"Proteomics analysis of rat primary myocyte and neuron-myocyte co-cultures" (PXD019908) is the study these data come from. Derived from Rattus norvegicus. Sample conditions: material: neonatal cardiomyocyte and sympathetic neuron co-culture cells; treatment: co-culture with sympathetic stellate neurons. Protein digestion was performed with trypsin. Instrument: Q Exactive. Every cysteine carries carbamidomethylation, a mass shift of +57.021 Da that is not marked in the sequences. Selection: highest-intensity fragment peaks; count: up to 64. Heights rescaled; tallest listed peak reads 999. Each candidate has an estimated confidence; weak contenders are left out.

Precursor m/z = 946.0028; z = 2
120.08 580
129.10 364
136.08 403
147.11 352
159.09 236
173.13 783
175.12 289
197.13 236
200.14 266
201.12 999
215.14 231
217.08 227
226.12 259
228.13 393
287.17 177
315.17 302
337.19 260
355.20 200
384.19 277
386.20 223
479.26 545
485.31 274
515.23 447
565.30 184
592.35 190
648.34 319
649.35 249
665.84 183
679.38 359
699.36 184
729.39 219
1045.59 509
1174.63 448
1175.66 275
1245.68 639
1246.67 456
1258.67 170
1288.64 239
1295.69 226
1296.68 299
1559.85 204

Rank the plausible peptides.
SLMSGGLAEVPGLSINFAK, 99%

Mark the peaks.
201.12  b2
173.13  a2
1245.68  y12
120.08  F immonium
479.26  y4
1045.59  y10
1174.63  y11
515.23  b6-H2O
228.13  IN internal
129.10  y1-H2O
679.38  y6
147.11  y1
315.17  SIN internal
200.14  y2-H2O
197.13  VP internal
1559.85  y16
355.20  PGLS internal
592.35  y5

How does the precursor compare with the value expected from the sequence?
Using the theoretical m/z of 946.0033, one obtains an error of -0.5 ppm.

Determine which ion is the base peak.
The ion b2 accounts for m/z 201.12: the first 2 residues (SL), charge 1+.

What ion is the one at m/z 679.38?
The m/z 679.38 peak is y6, meaning the last 6 residues (SINFAK), charge 1+.

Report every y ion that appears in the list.
y1, y4, y5, y6, y10, y11, y12 and y16.